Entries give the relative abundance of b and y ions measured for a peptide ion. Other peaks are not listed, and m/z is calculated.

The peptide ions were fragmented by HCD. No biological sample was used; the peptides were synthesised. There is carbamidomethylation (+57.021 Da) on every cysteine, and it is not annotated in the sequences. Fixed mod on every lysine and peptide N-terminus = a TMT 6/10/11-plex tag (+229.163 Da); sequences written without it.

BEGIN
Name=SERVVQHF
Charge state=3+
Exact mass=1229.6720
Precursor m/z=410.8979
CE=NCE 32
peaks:
166.086 = 1700 <y1>
301.677 = 1200 <b3++>
303.145 = 900 <y2>
317.202 = 100 <b1>
351.211 = 500 <b4++>
400.745 = 1801 <b5++>
446.245 = 500 <b2>
464.774 = 10000 <b6++>
530.272 = 200 <y4>
533.304 = 2000 <b7++>
800.483 = 400 <b5>
928.541 = 1000 <b6>
END

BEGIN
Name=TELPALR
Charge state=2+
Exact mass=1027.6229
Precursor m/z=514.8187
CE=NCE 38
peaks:
175.119 = 10000 <y1>
288.203 = 400 <y2>
331.218 = 1100 <b1>
359.240 = 100 <y3>
456.293 = 1400 <y4>
460.260 = 3999 <b2>
569.377 = 2000 <y5>
573.345 = 5098 <b3>
670.397 = 600 <b4>
698.420 = 600 <y6>
741.434 = 3301 <b5>
854.518 = 700 <b6>
END

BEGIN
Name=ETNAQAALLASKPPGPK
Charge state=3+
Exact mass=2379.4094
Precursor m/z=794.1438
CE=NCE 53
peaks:
237.168 = 500 <y2++>
359.213 = 7202 <b1>
376.276 = 4399 <y1>
460.260 = 3999 <b2>
473.328 = 5698 <y2>
530.350 = 5898 <y3>
574.303 = 10000 <b3>
627.403 = 8198 <y4>
645.341 = 6602 <b4>
724.456 = 2400 <y5>
773.399 = 6001 <b5>
844.436 = 4700 <b6>
915.473 = 3701 <b7>
1028.557 = 1100 <b8>
END

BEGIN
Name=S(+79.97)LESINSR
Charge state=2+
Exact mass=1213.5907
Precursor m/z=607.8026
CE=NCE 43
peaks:
175.119 = 10000 <y1>
262.151 = 2900 <y2>
376.194 = 2000 <y3>
397.169 = 2600 <b1>
489.278 = 1300 <y4>
576.310 = 6899 <y5>
639.295 = 1100 <b3>
705.353 = 2300 <y6>
726.327 = 300 <b4>
818.437 = 1600 <y7>
END

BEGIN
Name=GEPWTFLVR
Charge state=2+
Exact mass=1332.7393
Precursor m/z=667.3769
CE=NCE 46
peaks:
175.119 = 8901 <y1>
274.187 = 1200 <y2>
287.192 = 3601 <b1>
387.271 = 700 <y3>
416.234 = 10000 <b2>
513.287 = 2700 <b3>
534.340 = 1000 <y4>
635.388 = 700 <y5>
699.366 = 3401 <b4>
800.414 = 3401 <b5>
821.467 = 500 <y6>
918.520 = 2700 <y7>
947.482 = 800 <b6>
1060.567 = 200 <b7>
END

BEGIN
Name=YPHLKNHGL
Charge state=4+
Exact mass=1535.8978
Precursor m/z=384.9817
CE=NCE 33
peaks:
132.102 = 1600 <y1>
189.123 = 1400 <y2>
314.176 = 3301 <b3++>
326.182 = 700 <y3>
366.567 = 1600 <b5+++>
370.718 = 400 <b4++>
382.231 = 300 <y8+++>
393.234 = 10000 <b1>
399.245 = 1100 <y5++>
404.582 = 5801 <b6+++>
440.225 = 200 <y4>
450.268 = 600 <b7+++>
455.787 = 1600 <y6++>
469.275 = 1100 <b8+++>
490.286 = 2300 <b2>
524.317 = 800 <y7++>
549.347 = 700 <b5++>
572.843 = 300 <y8++>
606.369 = 1400 <b6++>
627.345 = 1899 <b3>
740.429 = 200 <b4>
797.483 = 200 <y5>
END